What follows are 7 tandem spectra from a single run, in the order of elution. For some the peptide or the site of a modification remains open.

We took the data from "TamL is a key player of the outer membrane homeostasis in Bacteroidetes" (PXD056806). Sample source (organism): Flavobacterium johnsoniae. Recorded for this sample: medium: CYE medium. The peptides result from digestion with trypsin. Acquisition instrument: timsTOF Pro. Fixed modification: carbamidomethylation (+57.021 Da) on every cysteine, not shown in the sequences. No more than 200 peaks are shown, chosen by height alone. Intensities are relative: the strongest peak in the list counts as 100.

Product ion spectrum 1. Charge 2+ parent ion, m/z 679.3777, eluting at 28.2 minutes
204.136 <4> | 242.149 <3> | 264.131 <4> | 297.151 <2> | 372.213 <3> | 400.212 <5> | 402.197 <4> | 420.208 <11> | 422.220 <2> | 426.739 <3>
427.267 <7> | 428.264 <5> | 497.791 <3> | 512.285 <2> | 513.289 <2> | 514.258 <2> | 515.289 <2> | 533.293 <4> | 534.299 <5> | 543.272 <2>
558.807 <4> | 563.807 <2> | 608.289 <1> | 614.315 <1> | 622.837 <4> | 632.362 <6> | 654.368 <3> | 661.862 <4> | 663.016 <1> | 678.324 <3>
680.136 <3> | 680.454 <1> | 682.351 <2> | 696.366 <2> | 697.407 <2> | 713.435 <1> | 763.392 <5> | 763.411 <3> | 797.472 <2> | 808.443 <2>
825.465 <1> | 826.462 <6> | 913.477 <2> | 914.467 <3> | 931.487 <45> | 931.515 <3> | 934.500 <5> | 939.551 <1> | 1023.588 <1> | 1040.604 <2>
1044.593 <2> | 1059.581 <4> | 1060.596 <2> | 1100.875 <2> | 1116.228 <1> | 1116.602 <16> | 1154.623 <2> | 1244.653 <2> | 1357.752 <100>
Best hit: LQGKPAMVITDGK
Match probability: 99%
Monoisotopic mass: 1356.7435 Da
Matched intensity: 71%
What each peak is: 204.136 is y2 | 242.149 is b2 | 402.197 is y4-H2O | 420.208 is y4 | 427.267 is b4 | 515.289 is y5-H2O | 533.293 is y5 | 558.807 is y11²⁺ | 614.315 is y12-NH3²⁺ | 622.837 is y12²⁺ | 632.362 is y6 | 763.411 is y7 | 797.472 is a8 | 808.443 is b8-NH3 | 825.465 is b8 | 913.477 is y9-H2O | 914.467 is y9-NH3 | 931.487 is y9 | 1059.581 is y10 | 1116.602 is y11 | 1154.623 is b11 | 1244.653 is y12 | 1357.752 is precursor

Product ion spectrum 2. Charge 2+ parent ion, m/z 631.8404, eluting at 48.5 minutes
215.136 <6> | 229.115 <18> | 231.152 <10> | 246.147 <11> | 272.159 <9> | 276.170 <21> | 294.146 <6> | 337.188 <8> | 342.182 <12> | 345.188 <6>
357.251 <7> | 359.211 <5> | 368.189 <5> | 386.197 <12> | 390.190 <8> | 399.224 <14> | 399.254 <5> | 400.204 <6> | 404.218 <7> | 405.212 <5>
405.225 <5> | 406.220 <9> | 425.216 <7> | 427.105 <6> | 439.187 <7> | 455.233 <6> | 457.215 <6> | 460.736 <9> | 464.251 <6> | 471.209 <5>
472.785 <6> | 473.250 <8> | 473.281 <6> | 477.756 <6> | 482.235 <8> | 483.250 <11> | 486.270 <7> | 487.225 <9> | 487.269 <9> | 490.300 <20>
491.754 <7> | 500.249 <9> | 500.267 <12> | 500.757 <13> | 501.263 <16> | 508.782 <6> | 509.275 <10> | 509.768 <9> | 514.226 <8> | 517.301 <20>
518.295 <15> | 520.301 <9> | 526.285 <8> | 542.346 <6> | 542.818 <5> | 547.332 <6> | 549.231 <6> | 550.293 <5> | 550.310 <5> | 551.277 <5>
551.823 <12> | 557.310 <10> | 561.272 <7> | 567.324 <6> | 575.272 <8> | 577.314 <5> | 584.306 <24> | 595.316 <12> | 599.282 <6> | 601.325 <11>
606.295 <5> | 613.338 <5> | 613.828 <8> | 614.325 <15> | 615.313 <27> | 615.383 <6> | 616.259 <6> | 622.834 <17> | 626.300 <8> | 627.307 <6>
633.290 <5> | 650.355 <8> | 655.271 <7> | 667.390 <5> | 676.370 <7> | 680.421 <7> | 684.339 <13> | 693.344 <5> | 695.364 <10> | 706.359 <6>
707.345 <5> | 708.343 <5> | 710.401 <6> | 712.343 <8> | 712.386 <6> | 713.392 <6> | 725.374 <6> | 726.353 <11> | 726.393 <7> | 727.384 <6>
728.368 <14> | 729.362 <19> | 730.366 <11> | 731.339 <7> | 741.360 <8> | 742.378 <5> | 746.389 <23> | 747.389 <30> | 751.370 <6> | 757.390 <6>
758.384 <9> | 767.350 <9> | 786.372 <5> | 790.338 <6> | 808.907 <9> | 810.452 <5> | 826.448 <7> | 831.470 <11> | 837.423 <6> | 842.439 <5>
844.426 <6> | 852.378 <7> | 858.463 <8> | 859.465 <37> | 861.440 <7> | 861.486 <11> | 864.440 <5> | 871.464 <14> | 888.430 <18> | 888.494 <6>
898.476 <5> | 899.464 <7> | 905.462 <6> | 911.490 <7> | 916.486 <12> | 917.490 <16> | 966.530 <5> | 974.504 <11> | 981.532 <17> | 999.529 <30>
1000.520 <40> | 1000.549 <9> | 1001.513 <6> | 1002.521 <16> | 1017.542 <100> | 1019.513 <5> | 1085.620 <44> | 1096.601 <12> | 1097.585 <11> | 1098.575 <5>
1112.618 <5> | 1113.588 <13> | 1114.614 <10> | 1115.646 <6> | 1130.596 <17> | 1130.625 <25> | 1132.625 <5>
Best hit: FKEINNLGTIN
Match probability: 99%
Monoisotopic mass: 1261.6667 Da
Matched intensity: 39%
What each peak is: 229.115 is y2-NH3 | 246.147 is y2 | 276.170 is b2 | 342.182 is int(INN) | 386.197 is y4-H2O | 404.218 is y4 | 405.212 is b3 | 500.267 is y5-NH3 | 500.757 is b9-NH3²⁺ | 501.263 is b4-NH3 | 509.275 is b9²⁺ | 517.301 is y5 | 518.295 is b4 | 557.310 is b10-NH3²⁺ | 613.338 is y6-H2O | 614.325 is b5-H2O | 615.313 is b5-NH3 | 622.834 is precursor-H2O²⁺ | 727.384 is y7-H2O | 728.368 is b6-H2O | 729.362 is b6-NH3 | 730.366 is b6-NH3+i | 746.389 is b6 | 831.470 is a7 | 842.439 is b7-NH3 | 858.463 is y8 | 859.465 is b7 | 888.494 is a8 | 898.476 is b8-H2O | 899.464 is b8-NH3 | 916.486 is b8 | 999.529 is b9-H2O | 1000.520 is b9-NH3 | 1017.542 is b9 | 1097.585 is y10-H2O | 1098.575 is y10-NH3 | 1112.618 is b10-H2O | 1113.588 is b10-NH3 | 1130.625 is b10

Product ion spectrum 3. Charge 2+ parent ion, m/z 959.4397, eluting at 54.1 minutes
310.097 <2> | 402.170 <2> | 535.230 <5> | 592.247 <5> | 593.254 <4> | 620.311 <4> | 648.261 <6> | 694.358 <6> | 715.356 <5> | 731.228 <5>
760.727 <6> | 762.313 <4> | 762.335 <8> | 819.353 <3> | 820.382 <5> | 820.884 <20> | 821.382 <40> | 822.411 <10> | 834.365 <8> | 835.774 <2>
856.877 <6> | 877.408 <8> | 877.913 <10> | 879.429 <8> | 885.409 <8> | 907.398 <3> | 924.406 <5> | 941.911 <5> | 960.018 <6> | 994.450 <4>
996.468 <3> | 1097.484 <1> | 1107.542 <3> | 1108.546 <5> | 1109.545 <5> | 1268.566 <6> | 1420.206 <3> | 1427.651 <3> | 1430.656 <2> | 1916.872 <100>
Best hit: YNPDTGYLN[Deamidated]GEQYNIR
Match probability: 90%
Monoisotopic mass: 1916.8541 Da
Matched intensity: 19%
What each peak is: 648.261 is b6 | 820.884 is y14²⁺ | 822.411 is y6 | 877.913 is y15²⁺ | 879.429 is y7 | 924.406 is b8 | 994.450 is y8 | 1107.542 is y9

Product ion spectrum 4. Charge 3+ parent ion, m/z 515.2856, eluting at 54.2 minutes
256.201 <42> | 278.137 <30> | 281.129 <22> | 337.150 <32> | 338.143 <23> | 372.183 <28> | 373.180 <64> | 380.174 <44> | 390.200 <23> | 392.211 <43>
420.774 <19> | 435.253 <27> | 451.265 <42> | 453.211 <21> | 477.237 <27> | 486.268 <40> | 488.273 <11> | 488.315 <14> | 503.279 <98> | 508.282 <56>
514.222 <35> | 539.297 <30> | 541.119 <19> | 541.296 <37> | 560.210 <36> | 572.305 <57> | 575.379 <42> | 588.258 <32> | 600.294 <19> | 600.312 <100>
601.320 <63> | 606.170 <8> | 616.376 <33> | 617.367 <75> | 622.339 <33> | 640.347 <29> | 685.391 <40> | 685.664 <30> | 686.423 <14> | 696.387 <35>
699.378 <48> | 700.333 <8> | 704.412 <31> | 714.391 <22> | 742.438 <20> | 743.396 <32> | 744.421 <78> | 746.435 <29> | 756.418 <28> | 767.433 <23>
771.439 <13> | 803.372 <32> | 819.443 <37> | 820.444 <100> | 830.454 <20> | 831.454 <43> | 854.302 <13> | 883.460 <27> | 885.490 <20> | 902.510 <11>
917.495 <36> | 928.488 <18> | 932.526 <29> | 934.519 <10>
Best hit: RTDLNLSGALIQDK
Match probability: 99%
Monoisotopic mass: 1542.8366 Da
Matched intensity: 31%
What each peak is: 372.183 is y3-H2O | 373.180 is b3 | 390.200 is y3 | 392.211 is b7-NH3²⁺ | 486.268 is b4 | 503.279 is y4 | 600.312 is b5 | 601.320 is b5+i | 616.376 is y5 | 699.378 is b13²⁺ | 744.421 is y7 | 831.454 is y8 | 928.488 is b9

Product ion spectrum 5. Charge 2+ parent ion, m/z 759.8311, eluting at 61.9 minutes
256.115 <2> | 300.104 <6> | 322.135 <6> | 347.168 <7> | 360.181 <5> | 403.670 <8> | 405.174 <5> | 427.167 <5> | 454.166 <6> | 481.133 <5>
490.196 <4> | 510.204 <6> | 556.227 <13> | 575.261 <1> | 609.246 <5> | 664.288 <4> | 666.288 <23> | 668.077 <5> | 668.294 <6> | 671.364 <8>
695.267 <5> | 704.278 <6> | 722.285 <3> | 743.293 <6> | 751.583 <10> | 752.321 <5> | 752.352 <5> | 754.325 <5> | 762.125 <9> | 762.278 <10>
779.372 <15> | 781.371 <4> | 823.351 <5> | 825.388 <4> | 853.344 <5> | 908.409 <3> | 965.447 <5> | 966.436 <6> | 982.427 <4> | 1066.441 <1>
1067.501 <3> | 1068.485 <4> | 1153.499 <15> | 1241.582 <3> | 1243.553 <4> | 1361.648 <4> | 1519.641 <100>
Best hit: MFSSTGELFGN[Deamidated]GDR
Match probability: 85%
Monoisotopic mass: 1517.6457 Da
Matched intensity: 20%
What each peak is: 347.168 is y3 | 666.288 is y6 | 722.285 is b7-H2O | 779.372 is y7 | 908.409 is y8 | 965.447 is y9 | 982.427 is b9-H2O | 1153.499 is y11

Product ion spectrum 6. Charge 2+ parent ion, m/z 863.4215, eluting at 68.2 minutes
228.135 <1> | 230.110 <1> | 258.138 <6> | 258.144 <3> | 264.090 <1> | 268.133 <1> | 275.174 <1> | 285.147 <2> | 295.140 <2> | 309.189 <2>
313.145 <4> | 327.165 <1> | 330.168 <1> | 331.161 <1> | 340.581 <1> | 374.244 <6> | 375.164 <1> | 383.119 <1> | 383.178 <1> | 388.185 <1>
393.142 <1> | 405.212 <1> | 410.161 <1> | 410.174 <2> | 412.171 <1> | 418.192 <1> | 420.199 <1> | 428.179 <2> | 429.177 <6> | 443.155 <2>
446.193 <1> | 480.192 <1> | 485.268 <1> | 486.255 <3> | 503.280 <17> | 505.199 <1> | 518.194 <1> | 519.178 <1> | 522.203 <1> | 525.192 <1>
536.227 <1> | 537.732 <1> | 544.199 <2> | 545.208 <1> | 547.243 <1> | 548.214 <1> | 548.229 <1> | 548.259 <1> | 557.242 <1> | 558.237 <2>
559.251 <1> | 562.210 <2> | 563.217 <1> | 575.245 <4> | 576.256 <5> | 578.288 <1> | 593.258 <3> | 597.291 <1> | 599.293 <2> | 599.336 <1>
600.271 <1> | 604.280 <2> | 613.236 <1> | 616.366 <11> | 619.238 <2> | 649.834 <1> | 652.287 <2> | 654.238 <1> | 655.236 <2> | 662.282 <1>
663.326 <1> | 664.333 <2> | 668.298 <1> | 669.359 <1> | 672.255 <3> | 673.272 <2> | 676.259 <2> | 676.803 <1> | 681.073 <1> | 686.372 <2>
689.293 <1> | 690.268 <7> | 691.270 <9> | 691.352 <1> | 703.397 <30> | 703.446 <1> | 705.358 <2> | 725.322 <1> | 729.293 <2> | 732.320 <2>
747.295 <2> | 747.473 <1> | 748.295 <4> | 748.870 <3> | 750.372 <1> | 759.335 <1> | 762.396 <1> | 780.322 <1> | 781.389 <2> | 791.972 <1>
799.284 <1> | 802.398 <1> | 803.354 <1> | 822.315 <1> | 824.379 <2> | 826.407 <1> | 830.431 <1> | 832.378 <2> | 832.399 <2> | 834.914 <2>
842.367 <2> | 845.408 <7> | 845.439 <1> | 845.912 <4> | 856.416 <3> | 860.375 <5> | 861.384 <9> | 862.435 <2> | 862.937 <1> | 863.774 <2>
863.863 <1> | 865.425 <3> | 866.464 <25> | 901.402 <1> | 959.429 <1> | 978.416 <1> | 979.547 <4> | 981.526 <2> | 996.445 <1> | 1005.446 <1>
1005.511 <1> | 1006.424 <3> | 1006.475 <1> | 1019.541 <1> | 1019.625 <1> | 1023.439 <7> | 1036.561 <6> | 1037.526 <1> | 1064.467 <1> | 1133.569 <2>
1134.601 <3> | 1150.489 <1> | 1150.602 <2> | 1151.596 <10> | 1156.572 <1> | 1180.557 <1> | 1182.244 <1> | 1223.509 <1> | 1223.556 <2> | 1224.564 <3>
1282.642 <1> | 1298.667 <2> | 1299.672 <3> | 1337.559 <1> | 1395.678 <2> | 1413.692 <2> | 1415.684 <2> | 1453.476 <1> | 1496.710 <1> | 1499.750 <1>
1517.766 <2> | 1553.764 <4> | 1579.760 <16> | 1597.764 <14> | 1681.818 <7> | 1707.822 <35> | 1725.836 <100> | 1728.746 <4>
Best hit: GATT[Dehydrated]DFDGLYSIEVQK
Match probability: 70%
Lower-ranked matches: GAT[Dehydrated]TDFDGLYSIEVQK (20%)
Positional isomers that this scan does not fully resolve.
What each peak is, assuming the first: 228.135 is int(VQ) | 230.110 is b3 | 258.144 is y2-NH3 | 275.174 is y2 | 295.140 is b4-H2O | 313.145 is b4 | 330.168 is int(SIE) | 374.244 is y3 | 410.174 is b5-H2O | 428.179 is b5 | 485.268 is y4-H2O | 486.255 is y4-NH3 | 503.280 is y4 | 557.242 is b6-H2O | 575.245 is b6 | 599.336 is y5-NH3 | 616.366 is y5 | 649.834 is y11²⁺ | 662.282 is a7 | 672.255 is b7-H2O | 686.372 is y6-NH3 | 690.268 is b7 | 703.397 is y6 | 729.293 is b8-H2O | 747.295 is b8 | 748.870 is y13²⁺ | 826.407 is y15-NH3²⁺ | 832.378 is a9 | 834.914 is y15²⁺ | 842.367 is b9-H2O | 860.375 is b9 | 866.464 is y7 | 979.547 is y8 | 1005.446 is b10-H2O | 1019.541 is y9-NH3 | 1023.439 is b10 | 1036.561 is y9 | 1133.569 is y10-H2O | 1151.596 is y10 | 1223.556 is b12 | 1298.667 is y11 | 1299.672 is y11+i | 1395.678 is y12-H2O | 1413.692 is y12 | 1496.710 is y13 | 1579.760 is y14-H2O | 1597.764 is y14 | 1725.836 is precursor

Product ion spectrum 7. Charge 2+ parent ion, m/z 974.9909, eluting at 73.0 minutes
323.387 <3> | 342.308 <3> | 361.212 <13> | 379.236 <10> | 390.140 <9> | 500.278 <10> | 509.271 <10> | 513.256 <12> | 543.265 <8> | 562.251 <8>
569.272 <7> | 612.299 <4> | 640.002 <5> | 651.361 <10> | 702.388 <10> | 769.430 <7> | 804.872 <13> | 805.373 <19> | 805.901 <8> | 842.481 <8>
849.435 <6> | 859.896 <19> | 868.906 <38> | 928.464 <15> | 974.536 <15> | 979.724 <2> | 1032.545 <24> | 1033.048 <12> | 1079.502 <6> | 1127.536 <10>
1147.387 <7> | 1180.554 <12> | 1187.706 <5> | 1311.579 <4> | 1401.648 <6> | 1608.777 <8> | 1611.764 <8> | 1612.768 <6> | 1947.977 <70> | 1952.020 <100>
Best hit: VLQPLSMTEN[Deamidated]VNNFDVK
Match probability: 30%
Lower-ranked matches: VLQPLSMTENVN[Deamidated]NFDVK (25%); VLQPLSMTENVNN[Deamidated]FDVK (25%)
Positional isomers that this scan does not fully resolve.
What each peak is, assuming the first: 361.212 is y3 | 769.430 is b7 | 804.872 is y14²⁺ | 805.373 is y14²⁺+i | 859.896 is y15-H2O²⁺ | 868.906 is y15²⁺ | 1079.502 is y9 | 1180.554 is y10 | 1311.579 is y11 | 1608.777 is y14